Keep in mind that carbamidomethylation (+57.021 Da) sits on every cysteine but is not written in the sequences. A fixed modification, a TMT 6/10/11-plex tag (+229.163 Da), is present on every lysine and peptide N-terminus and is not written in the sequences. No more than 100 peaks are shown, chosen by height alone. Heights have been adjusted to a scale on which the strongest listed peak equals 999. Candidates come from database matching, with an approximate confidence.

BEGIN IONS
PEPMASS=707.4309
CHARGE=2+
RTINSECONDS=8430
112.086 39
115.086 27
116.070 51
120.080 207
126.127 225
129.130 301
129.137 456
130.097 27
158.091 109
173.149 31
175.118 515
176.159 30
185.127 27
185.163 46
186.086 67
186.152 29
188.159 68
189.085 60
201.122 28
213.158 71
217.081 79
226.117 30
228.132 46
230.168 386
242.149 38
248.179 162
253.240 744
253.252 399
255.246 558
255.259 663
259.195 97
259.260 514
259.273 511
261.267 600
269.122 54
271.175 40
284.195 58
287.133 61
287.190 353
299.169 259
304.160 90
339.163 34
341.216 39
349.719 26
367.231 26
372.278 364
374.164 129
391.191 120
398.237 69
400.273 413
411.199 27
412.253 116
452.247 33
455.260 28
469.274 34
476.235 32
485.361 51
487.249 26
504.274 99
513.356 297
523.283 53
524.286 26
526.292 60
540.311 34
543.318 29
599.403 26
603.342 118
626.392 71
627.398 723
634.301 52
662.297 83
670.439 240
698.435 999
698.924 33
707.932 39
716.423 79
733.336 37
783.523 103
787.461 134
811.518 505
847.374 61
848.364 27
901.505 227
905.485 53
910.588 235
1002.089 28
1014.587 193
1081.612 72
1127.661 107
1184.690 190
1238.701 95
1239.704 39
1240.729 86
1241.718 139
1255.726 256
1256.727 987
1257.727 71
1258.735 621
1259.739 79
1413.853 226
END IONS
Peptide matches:
#1 GLLNAIVISER | confident
Modifications: only the fixed ones
Explained intensity: 49%
Identified fragments:
- 112.086: imm R-NH3
- 126.127: reporter
- 129.130: reporter
- 129.137: reporter
- 158.091: y1-NH3
- 175.118: y1
- 230.168: whole tag
- 259.195: a1
- 284.195: internal-AIV
- 287.133: y2-NH3
- 287.190: b1
- 299.169: internal-LNA
- 304.160: y2
- 341.216: internal-LLN
- 372.278: a2
- 374.164: y3-NH3
- 391.191: y3
- 398.237: internal-NAIV
- 400.273: b2
- 412.253: internal-LLNA
- 485.361: a3
- 487.249: y4-NH3
- 504.274: y4
- 513.356: b3
- 599.403: a4
- 603.342: y5
- 627.398: b4
- 670.439: a5
- 698.435: b5
- 716.423: y6
- 783.523: a6
- 787.461: y7
- 811.518: b6
- 901.505: y8
- 910.588: b7
- 1014.587: y9
- 1127.661: y10
- 1413.853: p

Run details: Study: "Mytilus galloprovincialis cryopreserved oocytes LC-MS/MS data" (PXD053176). Species sampled: Mytilus galloprovincialis. enzyme=trypsin. Measurements were performed with LTQ Orbitrap Elite as the instrument.